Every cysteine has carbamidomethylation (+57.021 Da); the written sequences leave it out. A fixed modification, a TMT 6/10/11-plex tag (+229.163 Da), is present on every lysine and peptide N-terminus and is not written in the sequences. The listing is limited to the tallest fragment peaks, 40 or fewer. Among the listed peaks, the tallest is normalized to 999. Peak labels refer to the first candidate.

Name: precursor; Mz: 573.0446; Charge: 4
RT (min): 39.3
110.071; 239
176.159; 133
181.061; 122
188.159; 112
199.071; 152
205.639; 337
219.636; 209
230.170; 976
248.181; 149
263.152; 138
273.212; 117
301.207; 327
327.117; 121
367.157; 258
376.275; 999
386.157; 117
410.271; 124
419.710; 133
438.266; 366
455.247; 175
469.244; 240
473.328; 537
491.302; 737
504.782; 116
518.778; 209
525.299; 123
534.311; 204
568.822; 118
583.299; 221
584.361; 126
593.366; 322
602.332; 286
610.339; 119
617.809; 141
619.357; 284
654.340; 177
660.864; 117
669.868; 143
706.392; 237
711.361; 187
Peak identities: 376.275 [y(1) +K]; 473.328 [y(2) +P]; 593.366 [y(6)^2+]; 301.207 [b(1) +A]; 438.266 [b(2) +H]; 219.636 [b(2)^2+]; 525.299 [b(3) +S]; 263.152 [b(3)^2+]; 654.340 [b(4) +E]; 711.361 [b(5) +G]; 584.361 [y(3)-H2O]; 273.212 [a(1)]; 410.271 [a(2)]; 110.071 [immonium H]; 230.170 [tag ion]
Best match: AHSEGPES[Phospho]PKEEPK
Est. probability: 80%
Measured neutral mass: 2288.149 Da

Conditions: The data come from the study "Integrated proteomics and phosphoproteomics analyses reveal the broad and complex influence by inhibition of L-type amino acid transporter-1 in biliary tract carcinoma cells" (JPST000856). Organism of origin: Homo sapiens. Proteolysis: trypsin. Analysis was carried out on Q Exactive.